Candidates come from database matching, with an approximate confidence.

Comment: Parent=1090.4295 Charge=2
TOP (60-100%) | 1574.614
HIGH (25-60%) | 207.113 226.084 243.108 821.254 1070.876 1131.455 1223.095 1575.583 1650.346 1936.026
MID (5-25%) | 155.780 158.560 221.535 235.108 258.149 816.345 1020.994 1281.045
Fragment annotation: y6 at 816.345, y8 at 1131.455, y12 at 1574.614, b2 at 235.108, a2 at 207.113, int. NQ at 243.108
Putative IDs:
1. AYNQEPDAC[Carbamidomethyl]WEC[Carbamidomethyl]YSC[Carbamidomethyl]VK: 0.90
Modifications: carbamidomethylation on C9, carbamidomethylation on C12 and carbamidomethylation on C15 | Monoisotopic mass: 2178.8445 Da | Share of listed intensity explained: 47% | Cleavages seen: 4 of 16 | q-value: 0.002 | Neutral mass: 2178.844 Da | Residues the ladder does not order: A1-Y2, N3-E5, P6-C9, W10-E11, C12-K17

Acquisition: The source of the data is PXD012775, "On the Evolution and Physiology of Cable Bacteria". Species sampled: Candidatus Electronema. Conditions of this sample: material: freshwater sediment enrichment lysate. Peptides were produced with trypsin as the protease. What were the spectra measured on? Q Exactive. Fragment peaks have been charge-reduced to 1+ wherever their charge could be determined.